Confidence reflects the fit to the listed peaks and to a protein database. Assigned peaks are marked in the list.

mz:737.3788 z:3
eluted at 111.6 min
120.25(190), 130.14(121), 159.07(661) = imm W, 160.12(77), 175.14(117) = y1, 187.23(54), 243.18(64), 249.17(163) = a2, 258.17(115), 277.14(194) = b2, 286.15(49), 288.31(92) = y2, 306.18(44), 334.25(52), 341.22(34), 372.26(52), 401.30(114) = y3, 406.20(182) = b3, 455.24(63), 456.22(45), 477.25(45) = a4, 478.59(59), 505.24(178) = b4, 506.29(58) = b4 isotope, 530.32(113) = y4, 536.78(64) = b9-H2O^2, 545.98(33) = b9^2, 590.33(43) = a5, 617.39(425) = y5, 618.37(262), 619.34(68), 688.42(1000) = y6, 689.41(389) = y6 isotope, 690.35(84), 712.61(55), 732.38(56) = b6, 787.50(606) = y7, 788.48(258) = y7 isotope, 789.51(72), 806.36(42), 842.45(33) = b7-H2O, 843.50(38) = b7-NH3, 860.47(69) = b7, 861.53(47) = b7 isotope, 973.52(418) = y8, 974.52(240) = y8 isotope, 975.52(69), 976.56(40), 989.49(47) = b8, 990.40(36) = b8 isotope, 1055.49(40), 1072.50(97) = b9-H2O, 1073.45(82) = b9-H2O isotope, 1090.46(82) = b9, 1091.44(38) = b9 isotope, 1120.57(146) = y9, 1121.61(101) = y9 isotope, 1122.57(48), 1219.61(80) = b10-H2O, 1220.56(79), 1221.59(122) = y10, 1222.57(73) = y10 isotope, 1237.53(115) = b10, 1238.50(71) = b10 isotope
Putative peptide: FEEVINQETFWVASEILR
Reliability: 99%
Modifications: none
Chemical formula: C102H152N24O31
Error: +4.1 ppm
Source protein: Rap guanine nucleotide exchange factor 2 (Rapgef2, Q8CHG7)
Protein positions: 760-777
Measured neutral mass: 2209.115 Da
Residues whose order the peaks leave open: F1-E2, I5-N6

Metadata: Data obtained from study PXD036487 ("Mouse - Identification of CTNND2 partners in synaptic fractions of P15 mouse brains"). Sample from Mus musculus. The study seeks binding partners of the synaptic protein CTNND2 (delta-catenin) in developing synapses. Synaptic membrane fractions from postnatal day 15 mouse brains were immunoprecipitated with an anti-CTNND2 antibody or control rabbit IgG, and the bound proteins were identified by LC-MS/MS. Protein cleavage by trypsin. Fragmentation: HCD; instrument: Orbitrap Fusion. Expect fragment mass errors of up to 0.5 m/z.